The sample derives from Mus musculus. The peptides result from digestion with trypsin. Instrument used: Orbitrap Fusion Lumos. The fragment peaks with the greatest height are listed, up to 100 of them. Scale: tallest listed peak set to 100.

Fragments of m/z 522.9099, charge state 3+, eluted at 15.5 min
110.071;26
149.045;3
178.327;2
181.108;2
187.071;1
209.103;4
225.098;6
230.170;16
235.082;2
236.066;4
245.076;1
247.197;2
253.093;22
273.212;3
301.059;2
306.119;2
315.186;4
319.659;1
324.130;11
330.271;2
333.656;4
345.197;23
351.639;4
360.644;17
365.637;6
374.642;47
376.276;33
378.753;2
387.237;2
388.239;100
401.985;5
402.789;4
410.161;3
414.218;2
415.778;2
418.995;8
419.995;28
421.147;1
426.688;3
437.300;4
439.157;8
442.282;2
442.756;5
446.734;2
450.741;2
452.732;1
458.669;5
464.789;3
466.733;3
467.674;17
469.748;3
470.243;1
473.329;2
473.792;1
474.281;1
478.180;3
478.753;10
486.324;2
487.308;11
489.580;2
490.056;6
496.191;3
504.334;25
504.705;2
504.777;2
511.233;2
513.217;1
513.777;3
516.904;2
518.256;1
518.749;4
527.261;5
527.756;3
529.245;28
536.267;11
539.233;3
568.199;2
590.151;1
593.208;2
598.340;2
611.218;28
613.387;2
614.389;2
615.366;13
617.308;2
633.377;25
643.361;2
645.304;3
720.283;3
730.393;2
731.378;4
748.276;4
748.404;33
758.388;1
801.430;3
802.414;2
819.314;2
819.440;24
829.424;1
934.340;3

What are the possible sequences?
[+229.1629]-DC[+47.9847]DHADEQK[+229.1629] [0.90]

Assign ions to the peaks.
imm(H) (110.07), int(HA-CO) (181.11), int(AD) (187.07), int(HA) (209.10), int(DH-CO) (225.10), whole tag (230.17), int(DE) (245.08), int(DH) (253.09), int(DHA) (324.13), b1 (345.20), b4-H2O++ (365.64), b4++ (374.64), y1 (376.28), b5++ (410.16), int(DHAD) (439.16), b6-H2O++ (458.67), b6++ (467.67), y6-H2O++ (469.75), y6-NH3++ (470.24), b2-H2O (478.18), y6++ (478.75), y2-H2O (486.32), y2-NH3 (487.31), b2 (496.19), y2 (504.33), prec-H2O+++ (516.90), y7-H2O++ (527.26), y7-NH3++ (527.76), y7++ (536.27), b3-H2O (593.21), b3 (611.22), y3-H2O (615.37), y3 (633.38), a4 (720.28), y4-H2O (730.39), y4-NH3 (731.38), b4 (748.28), y4 (748.40), y5-H2O (801.43), y5-NH3 (802.41), b5 (819.31), y5 (819.44), b6 (934.34)

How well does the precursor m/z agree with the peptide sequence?
Compared with the calculated m/z (522.9084), the error amounts to +2.9 ppm.

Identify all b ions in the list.
b1, b2, b3, b4, b5 and b6.

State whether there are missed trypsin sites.
No site was missed.